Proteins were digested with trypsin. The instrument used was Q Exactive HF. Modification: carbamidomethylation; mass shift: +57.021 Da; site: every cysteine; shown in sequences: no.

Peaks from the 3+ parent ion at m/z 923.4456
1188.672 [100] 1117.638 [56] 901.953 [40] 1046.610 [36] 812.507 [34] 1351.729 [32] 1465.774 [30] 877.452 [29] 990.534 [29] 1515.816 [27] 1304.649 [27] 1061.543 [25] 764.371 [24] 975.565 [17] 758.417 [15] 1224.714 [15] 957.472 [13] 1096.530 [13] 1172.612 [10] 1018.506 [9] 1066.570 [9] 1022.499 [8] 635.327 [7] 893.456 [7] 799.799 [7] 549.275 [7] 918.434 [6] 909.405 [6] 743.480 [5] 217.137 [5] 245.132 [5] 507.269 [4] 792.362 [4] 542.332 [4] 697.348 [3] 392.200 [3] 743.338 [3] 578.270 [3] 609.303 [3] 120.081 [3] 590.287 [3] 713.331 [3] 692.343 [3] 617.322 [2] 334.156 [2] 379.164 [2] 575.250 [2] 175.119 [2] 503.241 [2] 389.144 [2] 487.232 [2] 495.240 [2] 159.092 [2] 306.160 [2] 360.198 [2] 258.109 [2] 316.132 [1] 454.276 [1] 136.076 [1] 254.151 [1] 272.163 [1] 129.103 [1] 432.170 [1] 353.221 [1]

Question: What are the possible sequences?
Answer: MLFWMQEPDASKDQALIEQFNAR
Confidence in the match: firm

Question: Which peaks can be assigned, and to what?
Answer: y1 (175.12); y3 (360.20); y4 (507.27); y5 (635.33); y6 (764.37); y7 (877.45); y8 (990.53); y11 (1304.65); y16++ (901.95); b2 (245.13); b3 (392.20); b4 (578.27); y10-NH3 (1172.61); y16-NH3++ (893.46); y17-H2O++ (957.47); a2 (217.14); imm. F (120.08); imm. W (159.09)

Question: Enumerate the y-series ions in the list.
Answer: y1, y3, y4, y5, y6, y7, y8, y11 and y16.